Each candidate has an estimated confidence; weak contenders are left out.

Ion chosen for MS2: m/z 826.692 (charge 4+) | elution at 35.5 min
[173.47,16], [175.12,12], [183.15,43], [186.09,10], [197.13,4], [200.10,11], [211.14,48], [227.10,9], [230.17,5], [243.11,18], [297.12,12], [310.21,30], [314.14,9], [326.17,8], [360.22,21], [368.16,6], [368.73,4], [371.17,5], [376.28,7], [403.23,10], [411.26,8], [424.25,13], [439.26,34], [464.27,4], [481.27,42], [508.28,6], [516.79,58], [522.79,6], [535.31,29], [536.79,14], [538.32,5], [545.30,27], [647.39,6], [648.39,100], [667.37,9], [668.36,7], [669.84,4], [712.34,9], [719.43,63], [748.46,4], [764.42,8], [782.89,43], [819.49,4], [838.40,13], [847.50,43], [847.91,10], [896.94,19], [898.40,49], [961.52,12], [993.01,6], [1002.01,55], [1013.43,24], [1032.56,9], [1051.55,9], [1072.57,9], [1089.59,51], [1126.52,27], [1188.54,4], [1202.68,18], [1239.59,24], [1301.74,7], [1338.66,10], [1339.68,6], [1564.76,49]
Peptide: [TMT6plex]-YAAIAQNAGLVPIVEPEVLLDGEH[Carbamidomethyl]DIDR (0.60); alternatively [TMT6plex]-YAAIAQNAGLVPIVEPEVLLDGEHD[Carbamidomethyl]IDR (0.15)
Precursor neutral mass: 3302.739 Da
Fragment matches (first sequence): 175.12 y1, 183.15 int PI-CO, 186.09 int NA, 197.13 int VP, 200.10 int AQ, 211.14 int PI, 227.10 int EP, 230.17 intact tag, 243.11 int QN, 310.21 int LVP, 314.14 int AQN, 326.17 int VEP, 371.17 int QNAG, 403.23 y3, 439.26 int PIVE, 464.27 b2, 535.31 b3, 648.39 b4, 667.37 int PEVLLD, 669.84 y11^2, 712.34 y5, 719.43 b5, 782.89 y13^2, 838.40 y14-H2O^2, 896.94 y15^2, 898.40 y7, 961.52 b7, 993.01 y17-H2O^2, 1002.01 y17^2, 1013.43 y8, 1032.56 b8, 1051.55 y18^2, 1072.57 b9-NH3, 1089.59 b9, 1126.52 y9, 1202.68 b10, 1239.59 y10, 1301.74 b11, 1338.66 y11, 1564.76 y13

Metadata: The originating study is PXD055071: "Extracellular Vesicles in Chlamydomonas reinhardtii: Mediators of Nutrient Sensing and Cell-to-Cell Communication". The sample material stems from Chlamydomonas reinhardtii. Sample conditions: material: extracellular vesicles from culture medium. Proteolysis was carried out with trypsin. Spectra were acquired by HCD fragmentation; the instrument was Orbitrap Fusion.